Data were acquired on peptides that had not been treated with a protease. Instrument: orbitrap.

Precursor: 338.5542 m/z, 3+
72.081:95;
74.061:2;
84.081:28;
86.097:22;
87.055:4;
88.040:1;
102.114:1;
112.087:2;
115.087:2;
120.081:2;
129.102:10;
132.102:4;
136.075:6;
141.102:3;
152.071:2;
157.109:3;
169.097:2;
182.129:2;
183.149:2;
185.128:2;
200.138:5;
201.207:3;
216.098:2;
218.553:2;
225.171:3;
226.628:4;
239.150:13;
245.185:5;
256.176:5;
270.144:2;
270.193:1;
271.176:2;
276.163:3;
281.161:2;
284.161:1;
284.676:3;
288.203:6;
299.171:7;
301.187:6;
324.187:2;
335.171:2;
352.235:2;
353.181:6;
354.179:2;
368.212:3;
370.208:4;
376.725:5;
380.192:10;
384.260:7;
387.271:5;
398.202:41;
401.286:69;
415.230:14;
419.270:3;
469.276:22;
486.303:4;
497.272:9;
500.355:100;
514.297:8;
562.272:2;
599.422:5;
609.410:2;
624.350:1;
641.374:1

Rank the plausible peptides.
KATNVVRLL [99%]

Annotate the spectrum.
| m/z | ion |
|---|---|
| 72.081 | imm(V) |
| 74.061 | imm(T) |
| 84.081 | imm(K-NH3) |
| 86.097 | imm(L/I) |
| 87.055 | imm(N) |
| 112.087 | imm(R-NH3) |
| 132.102 | y1 |
| 182.129 | b2-H2O |
| 200.138 | b2 |
| 216.098 | internal TN |
| 245.185 | y2 |
| 256.176 | internal VR |
| 270.193 | internal RL |
| 284.161 | b3-NH3 |
| 301.187 | b3 |
| 376.725 | b7-NH3^2 |
| 384.260 | y3-NH3 |
| 398.202 | b4-NH3 |
| 401.286 | y3 |
| 415.230 | b4 |
| 486.303 | a5 |
| 497.272 | b5-NH3 |
| 500.355 | y4 |
| 514.297 | b5 |
| 599.422 | y5 |

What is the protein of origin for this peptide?
UDP-glucose:glycoprotein glucosyltransferase 2 (UGGT2, Q9NYU1), residues 5 to 13.

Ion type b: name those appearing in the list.
b2, b3, b4 and b5.

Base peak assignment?
The peak at m/z 500.355 is the ion y4, which here means the last 4 residues (VRLL), charge 1+.

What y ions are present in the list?
y1, y2, y3, y4 and y5.